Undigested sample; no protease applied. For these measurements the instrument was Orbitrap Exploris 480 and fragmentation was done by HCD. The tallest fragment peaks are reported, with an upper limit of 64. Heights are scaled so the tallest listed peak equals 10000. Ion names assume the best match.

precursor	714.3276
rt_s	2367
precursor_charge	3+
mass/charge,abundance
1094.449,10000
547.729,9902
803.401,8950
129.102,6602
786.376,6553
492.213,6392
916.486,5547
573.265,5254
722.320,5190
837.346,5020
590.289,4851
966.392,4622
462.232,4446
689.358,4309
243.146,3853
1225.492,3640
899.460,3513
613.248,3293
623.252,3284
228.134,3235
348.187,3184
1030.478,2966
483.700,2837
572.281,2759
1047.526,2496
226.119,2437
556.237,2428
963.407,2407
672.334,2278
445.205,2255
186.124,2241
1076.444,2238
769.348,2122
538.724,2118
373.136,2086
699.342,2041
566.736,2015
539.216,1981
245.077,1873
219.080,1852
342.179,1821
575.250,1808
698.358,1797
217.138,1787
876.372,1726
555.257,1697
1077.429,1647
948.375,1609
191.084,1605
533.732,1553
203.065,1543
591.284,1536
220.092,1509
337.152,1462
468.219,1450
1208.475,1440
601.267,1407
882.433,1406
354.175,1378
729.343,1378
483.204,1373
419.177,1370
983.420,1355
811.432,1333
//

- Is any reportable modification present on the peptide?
  Yep: oxidation on M3.

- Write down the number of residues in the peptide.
  It has 18 residues.

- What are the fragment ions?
  220.09 -> y(2), 348.19 -> y(3), 462.23 -> y(4), 590.29 -> y(5), 689.36 -> y(6), 803.40 -> y(7), 916.49 -> y(8), 1047.53 -> y(9), 219.08 -> b(2), 623.25 -> b(5), 722.32 -> b(6), 837.35 -> b(7), 419.18 -> b(7) 2+, 966.39 -> b(8), 483.70 -> b(8) 2+, 1094.45 -> b(9), 547.73 -> b(9) 2+, 1225.49 -> b(10), 613.25 -> b(10) 2+, 203.07 -> y(2)-NH3, 445.21 -> y(4)-NH3, 572.28 -> y(5)-H2O, 573.27 -> y(5)-NH3, 672.33 -> y(6)-NH3, 786.38 -> y(7)-NH3, 899.46 -> y(8)-NH3, 948.38 -> b(8)-H2O, 1076.44 -> b(9)-H2O, 1077.43 -> b(9)-NH3, 538.72 -> b(9)-H2O 2+, 539.22 -> b(9)-NH3 2+, 1208.48 -> b(10)-NH3, 191.08 -> a(2), 228.13 -> int LN, 243.15 -> int NK, 245.08 -> int DE, 342.18 -> int NVQ, 373.14 -> int DEQ, 492.21 -> int SM(ox)KE

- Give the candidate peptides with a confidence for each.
  * MSM(ox)KEVDEQMLNVQNKNS (95%)
* M(ox)SMKEVDEQMLNVQNKNS (5%)
The site of the modification is ambiguous.

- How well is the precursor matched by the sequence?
  The calculated m/z comes out at 714.3272, for an error of +0.5 ppm.

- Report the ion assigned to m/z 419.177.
  At m/z 419.177: b(7) 2+, corresponding to the first 7 residues (MSMKEVD), charge 2+.

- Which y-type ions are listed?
  y2, y3, y4, y5, y6, y7, y8 and y9.